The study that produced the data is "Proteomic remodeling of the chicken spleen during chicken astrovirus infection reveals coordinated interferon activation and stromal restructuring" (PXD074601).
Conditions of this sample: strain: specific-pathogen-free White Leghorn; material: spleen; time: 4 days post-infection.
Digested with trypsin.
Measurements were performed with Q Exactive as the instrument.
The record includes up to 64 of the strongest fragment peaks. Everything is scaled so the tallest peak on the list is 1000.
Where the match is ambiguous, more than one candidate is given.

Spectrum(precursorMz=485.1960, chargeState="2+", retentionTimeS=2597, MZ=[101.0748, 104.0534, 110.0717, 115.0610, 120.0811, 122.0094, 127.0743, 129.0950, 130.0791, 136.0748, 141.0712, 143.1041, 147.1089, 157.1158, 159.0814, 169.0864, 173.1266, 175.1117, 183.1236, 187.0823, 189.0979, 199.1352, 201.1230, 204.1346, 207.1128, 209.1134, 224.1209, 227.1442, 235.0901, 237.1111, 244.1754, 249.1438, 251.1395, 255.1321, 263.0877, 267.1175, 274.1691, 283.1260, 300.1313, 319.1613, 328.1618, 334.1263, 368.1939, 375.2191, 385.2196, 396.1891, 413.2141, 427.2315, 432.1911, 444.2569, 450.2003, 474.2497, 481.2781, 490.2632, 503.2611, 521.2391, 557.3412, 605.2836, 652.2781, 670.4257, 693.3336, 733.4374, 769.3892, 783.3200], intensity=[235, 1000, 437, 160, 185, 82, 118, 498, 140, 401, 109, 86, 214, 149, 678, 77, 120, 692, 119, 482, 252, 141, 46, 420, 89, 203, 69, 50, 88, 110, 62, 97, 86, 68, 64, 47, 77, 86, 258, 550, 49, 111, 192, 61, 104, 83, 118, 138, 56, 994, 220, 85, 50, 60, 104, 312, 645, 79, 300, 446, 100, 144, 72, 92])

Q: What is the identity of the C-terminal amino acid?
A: Lysine, symbol K.

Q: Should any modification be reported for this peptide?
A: Yes. Modification list: deamidation on N7.

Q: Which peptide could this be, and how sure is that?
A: DAMMAMN[Deamidated]GK, 0.99

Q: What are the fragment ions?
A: 204.1346 -> y2 +GK | 319.1613 -> y3 +N[Deamidated] | 450.2003 -> y4 +M | 521.2391 -> y5 +A | 652.2781 -> y6 +M | 783.3200 -> y7 +M | 432.1911 -> y4-H2O | 334.1263 -> int. AMM | 104.0534 -> Imm-M

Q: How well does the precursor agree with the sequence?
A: Taking 485.1956 as the calculated m/z, the error equals +0.9 ppm.